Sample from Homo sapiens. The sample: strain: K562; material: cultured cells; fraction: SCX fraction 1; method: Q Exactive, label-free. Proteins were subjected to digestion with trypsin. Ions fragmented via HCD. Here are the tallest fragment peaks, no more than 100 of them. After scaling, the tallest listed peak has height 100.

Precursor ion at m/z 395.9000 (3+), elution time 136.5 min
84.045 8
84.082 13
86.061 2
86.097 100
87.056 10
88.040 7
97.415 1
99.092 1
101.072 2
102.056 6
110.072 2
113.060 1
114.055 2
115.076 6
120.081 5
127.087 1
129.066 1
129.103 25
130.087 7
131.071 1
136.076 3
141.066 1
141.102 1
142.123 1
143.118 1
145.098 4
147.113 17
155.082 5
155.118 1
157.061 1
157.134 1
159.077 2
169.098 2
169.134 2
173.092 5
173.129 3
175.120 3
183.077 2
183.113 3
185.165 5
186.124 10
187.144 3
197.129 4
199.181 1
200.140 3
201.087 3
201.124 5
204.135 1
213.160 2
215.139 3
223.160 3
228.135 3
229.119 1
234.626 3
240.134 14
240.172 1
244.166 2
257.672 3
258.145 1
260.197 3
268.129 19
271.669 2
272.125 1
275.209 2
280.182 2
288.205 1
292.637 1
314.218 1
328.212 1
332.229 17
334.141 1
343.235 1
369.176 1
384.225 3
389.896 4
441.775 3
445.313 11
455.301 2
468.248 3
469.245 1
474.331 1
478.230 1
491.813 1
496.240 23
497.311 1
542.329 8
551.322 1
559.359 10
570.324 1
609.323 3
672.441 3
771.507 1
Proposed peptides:
#1 (+42.01)-ATAEVLNIGKK [confident, 99%]
Bond coverage: 8 of 10
Protein: Bifunctional phosphoribosylaminoimidazole carboxylase/phosphoribosylaminoimidazole succinocarboxamide synthetase (PAICS, P22234)
Position in protein: 2-12
Measured neutral mass: 1184.678 Da
Peaks accounted for:
* 147.113 = y1 +K
* 275.209 = y2 +K
* 332.229 = y3 +G
* 445.313 = y4 +I
* 223.160 = y4^2
* 559.359 = y5 +N
* 280.182 = y5^2
* 672.441 = y6 +L
* 771.507 = y7 +V
* 114.055 = b1 +(+42.01)-A
* 129.103 = y1-18
* 130.087 = y1-17
* 314.218 = y3-18
* 542.329 = y5-17
* 271.669 = y5-17^2
* 328.212 = y6-17^2
* 441.775 = y8-18^2
* 268.129 = b3-18
* 496.240 = b5-18
* 609.323 = b6-18
* 86.061 = a1
* 258.145 = a3
* 389.896 = precursor-18^3
* 145.098 = int(TA-28)
* 155.082 = int(TA-18)
* 173.092 = int(TA)
* 183.077 = int(AE-18)
* 185.165 = int(VL-28)
* 186.124 = int(GK)
* 200.140 = int(LN-28)
* 201.087 = int(AE)
* 201.124 = int(EV-28)
* 213.160 = int(VL)
* 228.135 = int(LN)
* 229.119 = int(EV)
* 84.045 = Imm-E-18
* 84.082 = Imm-K-17
* 86.097 = Imm-L/I
* 87.056 = Imm-N
* 102.056 = Imm-E